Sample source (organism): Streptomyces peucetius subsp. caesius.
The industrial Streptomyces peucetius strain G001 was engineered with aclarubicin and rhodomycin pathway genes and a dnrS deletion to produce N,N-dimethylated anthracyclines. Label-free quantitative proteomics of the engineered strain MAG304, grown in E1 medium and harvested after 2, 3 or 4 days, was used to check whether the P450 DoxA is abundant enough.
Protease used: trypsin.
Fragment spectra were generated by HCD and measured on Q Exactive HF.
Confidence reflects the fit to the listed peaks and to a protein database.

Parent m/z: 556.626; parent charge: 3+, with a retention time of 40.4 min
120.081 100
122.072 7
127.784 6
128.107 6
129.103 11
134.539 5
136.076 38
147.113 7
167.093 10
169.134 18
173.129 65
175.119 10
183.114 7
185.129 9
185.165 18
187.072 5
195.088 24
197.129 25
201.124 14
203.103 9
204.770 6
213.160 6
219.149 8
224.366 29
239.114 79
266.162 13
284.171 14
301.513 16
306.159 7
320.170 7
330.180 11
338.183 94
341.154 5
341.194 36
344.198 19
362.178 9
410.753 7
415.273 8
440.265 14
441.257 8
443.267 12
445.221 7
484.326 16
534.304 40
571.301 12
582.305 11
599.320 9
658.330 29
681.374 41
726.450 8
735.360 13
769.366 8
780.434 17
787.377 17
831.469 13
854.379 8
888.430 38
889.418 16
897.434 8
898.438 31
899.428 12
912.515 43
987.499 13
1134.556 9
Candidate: THVPVFVTESMVGHK
Probability correct: 99%
Formula: C75H118N20O21S
Theoretical neutral mass: 1666.8501 Da
Intensity explained: 65%
Bond coverage: 12 of 14
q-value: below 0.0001
Protein match: Small ribosomal subunit protein uS19 (rpsS, A0ABY6IAB1)
Neutral mass: 1666.856 Da
Order taken from the database: T1-H2, P4-V5
Assignments:
120.08,imm(F)
129.10,y1-H2O
147.11,y1
167.09,int(GH-CO)
169.13,int(VP-CO)
173.13,int(VT-CO)
183.11,int(VT-H2O)
195.09,int(GH)
197.13,int(VP)
201.12,int(VT)
239.11,b2
266.16,y2-H2O
284.17,y2
320.17,b3-H2O
338.18,b3
341.19,y3
344.20,int(PVF)
440.27,y4
443.27,int(VPVF)
534.30,b5
571.30,y5
658.33,y6
681.37,b6
769.37,y7-H2O
780.43,b7
787.38,y7
888.43,y8
987.50,y9
1134.56,y10